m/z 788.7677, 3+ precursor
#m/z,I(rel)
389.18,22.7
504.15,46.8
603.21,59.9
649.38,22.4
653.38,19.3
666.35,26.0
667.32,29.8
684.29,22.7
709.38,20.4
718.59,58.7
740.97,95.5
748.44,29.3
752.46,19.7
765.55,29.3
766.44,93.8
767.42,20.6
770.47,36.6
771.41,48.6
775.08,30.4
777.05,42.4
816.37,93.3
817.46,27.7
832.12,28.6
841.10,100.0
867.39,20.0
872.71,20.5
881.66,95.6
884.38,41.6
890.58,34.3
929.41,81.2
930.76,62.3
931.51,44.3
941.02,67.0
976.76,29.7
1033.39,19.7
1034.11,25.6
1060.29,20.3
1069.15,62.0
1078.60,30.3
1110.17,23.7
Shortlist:
1) NLANATVVTPAGVNILNVVDNQK (high, 99%)
Formula: C102H174N30O34; Calculated mass: 2363.2809 Da; Precursor error: +0.2 ppm; Backbone bonds with an ion: 12 of 22; Neutral mass: 2363.281 Da; Order taken from the database: N1-L2, V8-T9, P10-I15, N17-V18, N21-K23
Identified fragments: 389.18: y3, 504.15: y4, 603.21: y5, 666.35: b7-H2O, 667.32: b7-NH3, 684.29: b7, 709.38: b15-H2O++, 718.59: b15++, 740.97: y14++, 775.08: b16++, 816.37: y7, 817.46: y7 iso1, 832.12: b17++ or y16-H2O++, 841.10: y16++, 867.39: b9-NH3, 872.71: b18-H2O++, 881.66: b18++, 884.38: b9, 890.58: y17++, 929.41: y8, 930.76: b19++, 941.02: y18++, 976.76: y19++, 1033.39: y20++, 1069.15: y21++

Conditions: Protease: trypsin. Spectra were acquired by CID fragmentation; the instrument was LTQ Orbitrap Velos. Fragments were measured at unit resolution, so match them within 0.5 m/z.